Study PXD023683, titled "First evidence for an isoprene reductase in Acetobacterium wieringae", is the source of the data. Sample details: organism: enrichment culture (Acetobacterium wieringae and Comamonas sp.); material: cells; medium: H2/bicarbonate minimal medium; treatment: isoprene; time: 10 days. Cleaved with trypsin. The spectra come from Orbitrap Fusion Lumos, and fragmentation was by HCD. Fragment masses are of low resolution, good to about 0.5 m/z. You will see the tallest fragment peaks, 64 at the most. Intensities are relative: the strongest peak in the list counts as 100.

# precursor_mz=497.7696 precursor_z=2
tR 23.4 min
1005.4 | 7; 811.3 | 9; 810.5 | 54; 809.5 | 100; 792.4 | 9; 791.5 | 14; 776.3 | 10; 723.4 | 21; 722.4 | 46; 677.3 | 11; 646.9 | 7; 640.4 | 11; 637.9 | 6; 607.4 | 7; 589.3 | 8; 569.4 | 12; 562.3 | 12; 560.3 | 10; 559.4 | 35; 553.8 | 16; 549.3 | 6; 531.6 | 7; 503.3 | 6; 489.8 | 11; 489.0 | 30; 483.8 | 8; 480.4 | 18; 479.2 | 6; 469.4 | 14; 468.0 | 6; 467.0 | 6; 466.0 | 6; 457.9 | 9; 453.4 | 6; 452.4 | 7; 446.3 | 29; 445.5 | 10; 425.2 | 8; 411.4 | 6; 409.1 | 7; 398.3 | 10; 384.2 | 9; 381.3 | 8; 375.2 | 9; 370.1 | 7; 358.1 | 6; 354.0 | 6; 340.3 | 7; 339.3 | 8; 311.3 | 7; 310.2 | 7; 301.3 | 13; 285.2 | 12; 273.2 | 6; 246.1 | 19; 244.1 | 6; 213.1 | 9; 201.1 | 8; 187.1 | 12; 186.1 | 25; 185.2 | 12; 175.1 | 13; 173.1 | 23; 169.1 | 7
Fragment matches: 169.1 -> b2-NH3+ | 175.1 -> y1+ | 186.1 -> b2+ | 246.1 -> y2+ | 273.2 -> b3+ | 358.1 -> y3-NH3+ | 375.2 -> y3+ | 446.3 -> y4+ | 469.4 -> y8++ | 489.0 -> p-H2O++ | 549.3 -> b5+ | 559.4 -> y5+ | 560.3 -> y5+ isotope | 722.4 -> y6+ | 723.4 -> y6+ isotope | 791.5 -> y7-H2O+ | 809.5 -> y7+ | 810.5 -> y7+ isotope
Peptide call: GKSYIAEAR
Estimated confidence: 99%
Mods: none
Calculated mass: 993.5243 Da
Error: +0.3 ppm
Matched intensity: 51%
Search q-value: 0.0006
Residues whose order the peaks leave open: none